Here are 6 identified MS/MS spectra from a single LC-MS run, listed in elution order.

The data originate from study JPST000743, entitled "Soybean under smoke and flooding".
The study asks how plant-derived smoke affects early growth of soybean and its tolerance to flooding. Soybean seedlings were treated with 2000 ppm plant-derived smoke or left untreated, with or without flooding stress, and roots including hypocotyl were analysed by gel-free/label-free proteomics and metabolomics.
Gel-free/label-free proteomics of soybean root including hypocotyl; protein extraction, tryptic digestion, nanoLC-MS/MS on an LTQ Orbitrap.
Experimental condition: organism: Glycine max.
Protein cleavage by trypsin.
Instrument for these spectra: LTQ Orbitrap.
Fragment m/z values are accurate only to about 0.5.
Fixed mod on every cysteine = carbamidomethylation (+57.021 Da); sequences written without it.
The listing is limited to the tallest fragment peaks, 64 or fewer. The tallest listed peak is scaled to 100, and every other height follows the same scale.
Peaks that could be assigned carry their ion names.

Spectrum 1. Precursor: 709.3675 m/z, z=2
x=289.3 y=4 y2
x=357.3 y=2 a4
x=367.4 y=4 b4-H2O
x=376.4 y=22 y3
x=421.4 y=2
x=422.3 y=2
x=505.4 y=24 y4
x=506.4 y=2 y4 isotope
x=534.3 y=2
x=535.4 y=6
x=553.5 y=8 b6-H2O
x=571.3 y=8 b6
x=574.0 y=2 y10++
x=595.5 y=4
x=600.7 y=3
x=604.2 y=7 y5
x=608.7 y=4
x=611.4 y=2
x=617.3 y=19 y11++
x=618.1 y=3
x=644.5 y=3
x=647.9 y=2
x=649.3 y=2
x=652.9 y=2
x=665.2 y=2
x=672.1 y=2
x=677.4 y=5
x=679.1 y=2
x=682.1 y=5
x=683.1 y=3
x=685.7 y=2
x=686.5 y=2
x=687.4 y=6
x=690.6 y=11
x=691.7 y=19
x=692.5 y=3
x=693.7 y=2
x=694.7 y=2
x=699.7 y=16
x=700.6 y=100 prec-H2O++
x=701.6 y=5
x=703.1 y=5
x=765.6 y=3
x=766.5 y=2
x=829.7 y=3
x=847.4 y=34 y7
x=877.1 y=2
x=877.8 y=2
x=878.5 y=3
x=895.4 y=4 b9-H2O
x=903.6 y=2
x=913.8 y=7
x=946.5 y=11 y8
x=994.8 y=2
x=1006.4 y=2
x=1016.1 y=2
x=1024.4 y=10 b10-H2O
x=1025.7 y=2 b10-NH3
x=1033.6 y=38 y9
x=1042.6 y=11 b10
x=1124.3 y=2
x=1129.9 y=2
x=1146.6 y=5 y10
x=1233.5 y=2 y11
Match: LASISVENVESNR
Est. probability: 0.99
Molecular formula: C58H100N18O23; Cleavages seen: 9 of 12; Observed mass: 1416.720 Da

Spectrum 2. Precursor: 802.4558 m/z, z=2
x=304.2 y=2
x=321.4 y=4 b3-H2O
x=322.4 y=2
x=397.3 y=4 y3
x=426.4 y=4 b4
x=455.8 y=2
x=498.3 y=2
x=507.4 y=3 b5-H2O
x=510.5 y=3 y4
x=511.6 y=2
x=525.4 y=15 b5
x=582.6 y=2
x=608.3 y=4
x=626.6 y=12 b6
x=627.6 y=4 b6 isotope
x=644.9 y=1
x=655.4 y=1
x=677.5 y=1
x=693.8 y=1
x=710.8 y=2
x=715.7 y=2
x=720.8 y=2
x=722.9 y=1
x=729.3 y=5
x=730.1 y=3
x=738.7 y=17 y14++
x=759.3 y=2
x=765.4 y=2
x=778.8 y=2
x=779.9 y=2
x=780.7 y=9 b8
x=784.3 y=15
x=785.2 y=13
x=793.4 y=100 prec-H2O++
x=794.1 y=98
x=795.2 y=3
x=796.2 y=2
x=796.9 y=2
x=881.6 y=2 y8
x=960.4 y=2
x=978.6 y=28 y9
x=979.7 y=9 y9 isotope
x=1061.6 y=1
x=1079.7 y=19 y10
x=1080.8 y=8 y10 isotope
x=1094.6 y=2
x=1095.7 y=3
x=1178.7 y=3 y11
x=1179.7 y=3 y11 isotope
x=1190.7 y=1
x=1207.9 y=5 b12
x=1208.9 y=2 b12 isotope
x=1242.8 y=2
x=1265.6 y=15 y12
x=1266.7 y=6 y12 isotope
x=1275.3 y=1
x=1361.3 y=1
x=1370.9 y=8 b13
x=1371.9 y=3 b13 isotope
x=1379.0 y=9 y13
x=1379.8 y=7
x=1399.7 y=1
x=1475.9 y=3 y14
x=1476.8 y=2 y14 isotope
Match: KPLSVTPGNTVLYSK
Est. probability: 0.99
Molecular formula: C73H122N18O22; Cleavages seen: 11 of 14; Observed mass: 1602.897 Da

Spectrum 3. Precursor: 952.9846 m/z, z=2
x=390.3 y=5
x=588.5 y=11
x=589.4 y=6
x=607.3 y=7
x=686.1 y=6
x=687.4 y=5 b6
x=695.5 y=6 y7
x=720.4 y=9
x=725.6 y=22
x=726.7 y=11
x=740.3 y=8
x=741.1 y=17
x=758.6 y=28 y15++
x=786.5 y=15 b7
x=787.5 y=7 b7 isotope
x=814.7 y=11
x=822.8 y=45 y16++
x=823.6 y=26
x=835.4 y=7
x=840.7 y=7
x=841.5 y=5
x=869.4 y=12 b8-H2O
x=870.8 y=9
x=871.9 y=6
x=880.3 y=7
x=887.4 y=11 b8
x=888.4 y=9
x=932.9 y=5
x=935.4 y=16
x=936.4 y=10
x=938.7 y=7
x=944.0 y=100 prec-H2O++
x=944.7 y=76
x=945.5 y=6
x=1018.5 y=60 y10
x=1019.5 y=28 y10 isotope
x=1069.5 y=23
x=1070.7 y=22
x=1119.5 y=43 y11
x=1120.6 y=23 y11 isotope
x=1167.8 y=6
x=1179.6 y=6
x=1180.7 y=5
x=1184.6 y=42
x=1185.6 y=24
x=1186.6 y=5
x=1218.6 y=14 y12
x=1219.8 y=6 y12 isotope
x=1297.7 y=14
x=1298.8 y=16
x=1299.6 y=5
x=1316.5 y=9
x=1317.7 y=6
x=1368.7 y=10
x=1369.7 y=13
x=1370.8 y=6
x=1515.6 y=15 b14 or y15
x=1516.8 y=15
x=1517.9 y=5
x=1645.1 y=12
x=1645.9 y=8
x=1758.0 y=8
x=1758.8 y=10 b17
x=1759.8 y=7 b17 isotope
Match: YPEPSLVTPPEFASVGSK
Est. probability: 0.98
Molecular formula: C88H133N19O28; Cleavages seen: 7 of 17; Observed mass: 1903.955 Da

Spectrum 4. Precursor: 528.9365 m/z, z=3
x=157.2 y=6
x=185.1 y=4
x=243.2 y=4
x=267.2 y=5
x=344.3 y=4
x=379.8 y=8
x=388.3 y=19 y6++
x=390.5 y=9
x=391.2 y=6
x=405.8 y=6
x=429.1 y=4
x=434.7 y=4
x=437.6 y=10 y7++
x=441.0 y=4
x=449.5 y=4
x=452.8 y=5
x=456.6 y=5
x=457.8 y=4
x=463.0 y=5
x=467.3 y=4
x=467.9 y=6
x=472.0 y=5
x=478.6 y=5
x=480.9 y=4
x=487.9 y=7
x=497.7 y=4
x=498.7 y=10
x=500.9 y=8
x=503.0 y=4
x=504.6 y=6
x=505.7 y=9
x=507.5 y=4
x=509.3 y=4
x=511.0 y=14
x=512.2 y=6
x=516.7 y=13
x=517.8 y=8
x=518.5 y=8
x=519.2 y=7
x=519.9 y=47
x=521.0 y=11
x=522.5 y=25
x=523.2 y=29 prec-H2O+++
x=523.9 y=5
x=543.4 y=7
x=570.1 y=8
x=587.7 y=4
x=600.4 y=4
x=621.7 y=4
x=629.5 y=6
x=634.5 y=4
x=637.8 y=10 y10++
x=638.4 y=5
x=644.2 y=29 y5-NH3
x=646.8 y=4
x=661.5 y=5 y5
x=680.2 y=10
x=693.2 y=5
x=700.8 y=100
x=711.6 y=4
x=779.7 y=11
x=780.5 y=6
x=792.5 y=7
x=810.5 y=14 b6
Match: YFWTLVNQPNFR
Est. probability: 0.90
Molecular formula: C77H105N19O18; Cleavages seen: 4 of 11; Observed mass: 1583.788 Da

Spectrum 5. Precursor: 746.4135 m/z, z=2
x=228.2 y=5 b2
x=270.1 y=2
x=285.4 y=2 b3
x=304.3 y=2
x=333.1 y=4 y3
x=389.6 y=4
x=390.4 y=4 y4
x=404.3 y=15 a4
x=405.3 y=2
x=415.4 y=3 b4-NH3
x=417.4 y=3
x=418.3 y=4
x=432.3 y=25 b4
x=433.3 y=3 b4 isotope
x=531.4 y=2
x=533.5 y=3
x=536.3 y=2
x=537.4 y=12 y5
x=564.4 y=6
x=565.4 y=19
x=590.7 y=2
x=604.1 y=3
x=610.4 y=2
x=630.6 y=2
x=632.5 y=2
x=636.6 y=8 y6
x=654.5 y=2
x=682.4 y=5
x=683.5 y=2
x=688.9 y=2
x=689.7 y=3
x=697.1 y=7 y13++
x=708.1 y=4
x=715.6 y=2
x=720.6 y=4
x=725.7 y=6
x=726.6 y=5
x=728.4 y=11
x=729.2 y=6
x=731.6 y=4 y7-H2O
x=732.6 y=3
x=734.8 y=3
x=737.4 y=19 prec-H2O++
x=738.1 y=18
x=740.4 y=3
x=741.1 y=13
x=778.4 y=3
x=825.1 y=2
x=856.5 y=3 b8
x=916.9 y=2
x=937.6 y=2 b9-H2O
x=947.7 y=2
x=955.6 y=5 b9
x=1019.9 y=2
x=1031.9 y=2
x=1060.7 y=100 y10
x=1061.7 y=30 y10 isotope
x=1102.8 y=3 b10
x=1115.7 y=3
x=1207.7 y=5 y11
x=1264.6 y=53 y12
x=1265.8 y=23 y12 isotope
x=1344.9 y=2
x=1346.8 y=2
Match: VQGFPTILVFGADK
Est. probability: 0.99
Molecular formula: C71H110N16O19; Cleavages seen: 8 of 13; Observed mass: 1490.812 Da

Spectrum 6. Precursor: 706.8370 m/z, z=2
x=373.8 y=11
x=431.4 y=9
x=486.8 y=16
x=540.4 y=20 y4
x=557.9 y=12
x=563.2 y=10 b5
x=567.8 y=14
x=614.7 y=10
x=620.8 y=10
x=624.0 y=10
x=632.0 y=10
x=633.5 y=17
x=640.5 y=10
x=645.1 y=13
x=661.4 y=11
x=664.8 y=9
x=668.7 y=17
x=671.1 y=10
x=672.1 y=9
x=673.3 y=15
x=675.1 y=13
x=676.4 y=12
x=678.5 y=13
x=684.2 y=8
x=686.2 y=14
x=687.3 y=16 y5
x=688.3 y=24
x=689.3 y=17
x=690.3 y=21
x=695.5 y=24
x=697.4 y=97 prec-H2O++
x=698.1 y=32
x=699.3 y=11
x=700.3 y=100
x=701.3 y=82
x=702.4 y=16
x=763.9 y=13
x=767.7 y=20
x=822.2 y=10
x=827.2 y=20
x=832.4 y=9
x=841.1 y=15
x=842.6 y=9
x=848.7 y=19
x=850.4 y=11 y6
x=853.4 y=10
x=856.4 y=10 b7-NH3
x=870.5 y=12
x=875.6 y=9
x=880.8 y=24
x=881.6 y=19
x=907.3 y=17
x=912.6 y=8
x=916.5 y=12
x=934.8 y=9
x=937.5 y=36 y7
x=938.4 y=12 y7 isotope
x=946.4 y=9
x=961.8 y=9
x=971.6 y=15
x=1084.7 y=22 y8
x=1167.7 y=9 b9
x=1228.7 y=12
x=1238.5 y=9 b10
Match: TNIFSYFFM(+15.99)AR
Est. probability: 0.90
Molecular formula: C67H93N15O17S; Cleavages seen: 7 of 10; Observed mass: 1411.659 Da